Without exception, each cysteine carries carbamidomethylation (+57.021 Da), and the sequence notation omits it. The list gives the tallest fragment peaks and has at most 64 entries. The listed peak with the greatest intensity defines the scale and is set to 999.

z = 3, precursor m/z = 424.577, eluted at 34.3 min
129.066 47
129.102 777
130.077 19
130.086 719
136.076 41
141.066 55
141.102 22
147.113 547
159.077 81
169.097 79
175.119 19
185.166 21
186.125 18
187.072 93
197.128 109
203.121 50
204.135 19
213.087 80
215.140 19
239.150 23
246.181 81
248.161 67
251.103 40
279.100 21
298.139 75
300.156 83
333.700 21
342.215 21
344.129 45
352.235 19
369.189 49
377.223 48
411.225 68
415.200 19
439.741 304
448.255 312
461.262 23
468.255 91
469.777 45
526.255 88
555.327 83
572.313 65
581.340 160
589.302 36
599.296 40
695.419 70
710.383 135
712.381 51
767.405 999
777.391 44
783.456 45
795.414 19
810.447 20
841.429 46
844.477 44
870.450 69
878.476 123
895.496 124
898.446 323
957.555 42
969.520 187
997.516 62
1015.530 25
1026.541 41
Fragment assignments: none
Candidates: no peptide assigned

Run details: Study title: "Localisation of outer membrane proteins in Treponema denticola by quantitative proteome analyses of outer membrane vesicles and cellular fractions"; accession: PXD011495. Species sampled: Treponema denticola ATCC 35405. Sample details: strain: ATCC 35405. The peptides result from digestion with trypsin. The fragmentation method was HCD, and the measurements were made on Q Exactive.